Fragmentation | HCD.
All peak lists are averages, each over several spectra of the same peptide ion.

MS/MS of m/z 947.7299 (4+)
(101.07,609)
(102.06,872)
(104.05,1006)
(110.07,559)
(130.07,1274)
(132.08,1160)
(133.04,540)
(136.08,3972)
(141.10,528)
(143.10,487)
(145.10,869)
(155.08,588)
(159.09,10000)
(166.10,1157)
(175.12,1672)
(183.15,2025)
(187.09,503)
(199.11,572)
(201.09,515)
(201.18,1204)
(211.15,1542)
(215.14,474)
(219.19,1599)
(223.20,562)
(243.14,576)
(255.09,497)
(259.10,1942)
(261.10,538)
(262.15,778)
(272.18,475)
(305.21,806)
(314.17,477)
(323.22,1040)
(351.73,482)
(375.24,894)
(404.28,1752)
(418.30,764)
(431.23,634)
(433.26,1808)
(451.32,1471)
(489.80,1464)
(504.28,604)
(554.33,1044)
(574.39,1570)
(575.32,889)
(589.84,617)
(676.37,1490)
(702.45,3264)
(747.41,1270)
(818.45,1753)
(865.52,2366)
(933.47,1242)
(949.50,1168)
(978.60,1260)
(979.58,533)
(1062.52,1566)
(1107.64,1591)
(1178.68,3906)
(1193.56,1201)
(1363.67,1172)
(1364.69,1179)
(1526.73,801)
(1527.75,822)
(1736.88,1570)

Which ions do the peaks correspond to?
175.12: y1 +R | 262.15: y2 +S | 375.24: y3 +I | 504.28: y4 +E | 575.32: y5 +A | 676.37: y6 +T | 747.41: y7 +A | 818.45: y8 +A | 933.47: y9 +D | 1062.52: y10 +E | 1193.56: y11 +M | 1363.67: y13 +GL | 1526.73: y14 +Y | 1736.88: y16 +PI | 404.28: b1 +[iTRAQ8plex]-V | 574.39: b3 +AV | 702.45: b4 +Q | 865.52: b5 +Y | 978.60: b6 +I | 1107.64: b7 +E | 1178.68: b8 +A | 183.15: internal-PI-CO | 201.09: internal-EA | 211.15: internal-PI | 215.14: internal-IE-CO | 243.14: internal-IE | 314.17: internal-IEA | 431.23: internal-PIYG | 101.07: imm(Q) | 102.06: imm(E) | 104.05: imm(M) | 133.04: imm(C(cam)) | 136.08: imm(Y) | 159.09: imm(W) | 305.21: cleaved tag | 1364.69: y13 M+1 | 1527.75: y14 M+1

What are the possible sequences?
[iTRAQ8plex]-VAVQYIEAWISGNGC[Carbamidomethyl]VPIYGLMEDAATAEISR, 99%

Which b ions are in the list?
b1, b3, b4, b5, b6, b7 and b8.

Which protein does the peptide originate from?
Malate synthase A (aceB, P08997), residues 424 to 455.